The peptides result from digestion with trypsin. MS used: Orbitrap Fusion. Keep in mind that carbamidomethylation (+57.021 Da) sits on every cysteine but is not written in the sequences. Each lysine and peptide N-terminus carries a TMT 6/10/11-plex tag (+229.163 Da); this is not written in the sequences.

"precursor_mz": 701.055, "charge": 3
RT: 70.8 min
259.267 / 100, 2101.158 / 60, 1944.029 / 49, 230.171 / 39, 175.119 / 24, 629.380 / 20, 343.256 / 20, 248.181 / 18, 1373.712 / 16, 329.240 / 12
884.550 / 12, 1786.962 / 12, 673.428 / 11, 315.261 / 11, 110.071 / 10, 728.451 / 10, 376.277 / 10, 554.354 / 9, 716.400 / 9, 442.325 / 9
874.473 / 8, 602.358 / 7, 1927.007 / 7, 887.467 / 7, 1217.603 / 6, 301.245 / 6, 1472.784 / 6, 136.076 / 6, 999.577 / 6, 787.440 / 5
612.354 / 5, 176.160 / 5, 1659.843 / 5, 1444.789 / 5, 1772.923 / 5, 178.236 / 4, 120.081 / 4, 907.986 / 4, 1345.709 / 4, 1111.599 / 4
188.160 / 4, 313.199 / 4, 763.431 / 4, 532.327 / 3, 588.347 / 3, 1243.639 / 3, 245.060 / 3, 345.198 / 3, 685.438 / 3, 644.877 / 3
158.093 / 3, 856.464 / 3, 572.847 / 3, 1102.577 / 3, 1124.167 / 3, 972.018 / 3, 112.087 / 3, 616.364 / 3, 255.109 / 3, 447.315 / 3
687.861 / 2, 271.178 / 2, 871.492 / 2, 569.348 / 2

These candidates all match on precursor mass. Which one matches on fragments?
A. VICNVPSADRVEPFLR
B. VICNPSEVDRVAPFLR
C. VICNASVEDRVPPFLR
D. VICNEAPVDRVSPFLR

Selected: C, VICNASVEDRVPPFLR.

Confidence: very strong
Peak assignments:
2101.158	p
230.171	intact tag
175.119	y1
629.380	y5
1373.712	b10
329.240	b1
884.550	y7
728.451	y6
716.400	b4
442.325	b2
874.473	b6
602.358	b3
1217.603	b9
301.245	a1
1472.784	b11
999.577	y8
787.440	b5
612.354	y5-NH3
1659.843	y14
1444.789	a11
1772.923	y15
120.081	immonium F
1345.709	a10
1111.599	y9-NH3
532.327	y4
158.093	y1-NH3
856.464	b6-H2O
1102.577	b8
112.087	immonium R-NH3
271.178	y2-NH3